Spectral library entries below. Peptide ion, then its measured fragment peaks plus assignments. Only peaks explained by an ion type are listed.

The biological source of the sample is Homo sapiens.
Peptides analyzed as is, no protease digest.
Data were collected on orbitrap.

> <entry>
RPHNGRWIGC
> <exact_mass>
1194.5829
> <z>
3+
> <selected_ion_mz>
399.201
mz | Abundance | Annotation
86.097 | 0.66 | imm. L/I
87.056 | 0.08 | imm. N
110.072 | 0.43 | imm. H
122.027 | 0.18 | y1
161.038 | 0.19 | y2-H2O
179.049 | 0.14 | y2
254.161 | 0.87 | b2
373.209 | 0.25 | b3-H2O
391.221 | 0.11 | b3
691.335 | 0.23 | y6
701.361 | 0.09 | b6-NH3
718.385 | 0.63 | b6
805.380 | 0.42 | y7
876.472 | 0.29 | a7
904.466 | 0.56 | b7
942.437 | 0.28 | y8
989.556 | 1.00 | a8
1017.548 | 0.13 | b8
1046.570 | 0.08 | a9
1074.570 | 0.27 | b9
1195.583 | 0.15 | precursor
Est. probability: 0.99

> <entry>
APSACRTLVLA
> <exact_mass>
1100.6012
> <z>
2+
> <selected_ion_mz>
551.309
mz | Abundance | Annotation
86.097 | 0.67 | imm. L/I
90.056 | 0.04 | y1
141.103 | 0.21 | a2
169.097 | 0.13 | b2
185.165 | 0.04 | int. LV-CO
203.140 | 0.35 | y2
213.160 | 0.06 | int. LV
256.130 | 0.03 | b3
772.414 | 0.16 | a8
775.453 | 0.08 | y7
782.400 | 0.04 | b8-H2O
800.408 | 0.18 | b8
846.487 | 0.11 | y8
871.484 | 0.30 | a9
899.479 | 1.00 | b9
933.521 | 0.54 | y9
1030.572 | 0.18 | y10
Est. probability: 0.99

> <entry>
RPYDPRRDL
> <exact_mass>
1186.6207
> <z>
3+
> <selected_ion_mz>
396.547
mz | Abundance | Annotation
86.097 | 0.15 | imm. L/I
132.102 | 0.04 | y1
136.076 | 0.07 | imm. Y
237.135 | 0.02 | b2-NH3
254.161 | 0.01 | b2
376.152 | 0.02 | int. PYD
417.225 | 0.01 | b3
473.204 | 0.03 | int. PYDP
515.225 | 0.04 | b4-NH3
532.253 | 0.50 | b4
639.359 | 0.07 | y5-NH3
656.384 | 1.00 | y5
Est. probability: 0.99

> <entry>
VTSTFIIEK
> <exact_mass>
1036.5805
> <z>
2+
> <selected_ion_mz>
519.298
mz | Abundance | Annotation
72.082 | 1.00 | imm. V
74.061 | 0.06 | imm. T
84.045 | 0.06 | imm. E-H2O
86.097 | 0.10 | imm. L/I
120.082 | 0.10 | imm. F
147.113 | 0.09 | y1
173.129 | 0.59 | a2
183.114 | 0.09 | b2-H2O
201.124 | 0.34 | b2
258.146 | 0.08 | y2-H2O
276.156 | 0.09 | y2
318.146 | 0.09 | int. STF-H2O
336.157 | 0.11 | int. STF
389.241 | 0.22 | y3
449.241 | 0.19 | int. STFI
502.325 | 0.14 | y4
649.395 | 0.16 | y5
750.442 | 0.16 | y6
837.474 | 0.86 | y7
938.522 | 0.36 | y8
Est. probability: 0.99